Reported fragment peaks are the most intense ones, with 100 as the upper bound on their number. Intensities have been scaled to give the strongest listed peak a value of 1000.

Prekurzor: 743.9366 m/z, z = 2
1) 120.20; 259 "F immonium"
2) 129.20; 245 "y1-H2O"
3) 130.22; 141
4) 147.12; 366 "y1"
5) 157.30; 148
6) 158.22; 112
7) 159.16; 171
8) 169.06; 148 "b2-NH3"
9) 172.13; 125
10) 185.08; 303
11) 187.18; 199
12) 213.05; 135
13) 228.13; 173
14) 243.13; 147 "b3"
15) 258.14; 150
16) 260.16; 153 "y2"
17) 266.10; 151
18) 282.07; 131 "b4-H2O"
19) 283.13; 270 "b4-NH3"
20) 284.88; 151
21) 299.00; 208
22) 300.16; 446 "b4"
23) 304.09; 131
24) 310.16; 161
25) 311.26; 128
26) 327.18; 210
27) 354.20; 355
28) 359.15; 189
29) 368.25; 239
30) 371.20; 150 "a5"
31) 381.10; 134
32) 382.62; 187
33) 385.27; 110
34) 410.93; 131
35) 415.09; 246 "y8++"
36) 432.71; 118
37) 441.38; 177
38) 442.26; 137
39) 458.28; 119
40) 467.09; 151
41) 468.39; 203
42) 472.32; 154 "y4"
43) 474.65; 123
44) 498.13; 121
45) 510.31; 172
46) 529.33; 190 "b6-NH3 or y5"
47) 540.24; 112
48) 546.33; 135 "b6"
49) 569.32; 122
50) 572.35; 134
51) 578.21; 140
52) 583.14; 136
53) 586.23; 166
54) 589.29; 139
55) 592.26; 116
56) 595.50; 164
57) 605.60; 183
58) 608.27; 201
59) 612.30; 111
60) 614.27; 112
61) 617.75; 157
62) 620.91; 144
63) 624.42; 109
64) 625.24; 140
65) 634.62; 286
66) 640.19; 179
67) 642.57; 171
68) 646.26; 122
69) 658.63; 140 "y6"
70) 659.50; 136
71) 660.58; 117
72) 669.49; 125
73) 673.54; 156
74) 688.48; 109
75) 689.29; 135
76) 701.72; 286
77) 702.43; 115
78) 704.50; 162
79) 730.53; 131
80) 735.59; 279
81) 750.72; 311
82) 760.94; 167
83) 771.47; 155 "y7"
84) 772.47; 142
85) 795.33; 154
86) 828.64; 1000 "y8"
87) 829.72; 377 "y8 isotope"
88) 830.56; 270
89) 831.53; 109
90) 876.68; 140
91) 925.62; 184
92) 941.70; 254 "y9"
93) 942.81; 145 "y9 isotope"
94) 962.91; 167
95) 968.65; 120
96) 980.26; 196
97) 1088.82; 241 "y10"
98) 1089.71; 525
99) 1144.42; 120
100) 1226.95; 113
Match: ANGGVFLGLEGIVIK 99%
Theoretical neutral mass: 1485.8555 Da
Precursor error: +2.1 ppm
Matched intensity: 29%
Bond coverage: 10 of 14
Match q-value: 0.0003
Protein: Phosphate acyltransferase (plsX, A0AAX3WL12)
Protein positions: 288-302
Neutral mass: 1485.859 Da
Order not shown by the fragments: A1-G3, E10-G11, I12-V13

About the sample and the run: This sample is of Methylorubrum extorquens PA1 origin. Sample conditions: strain: PA1; material: bacterial cells. Proteins were subjected to digestion with trypsin. Instrument: Orbitrap Fusion, HCD. Fragment masses are of low resolution, good to about 0.5 m/z.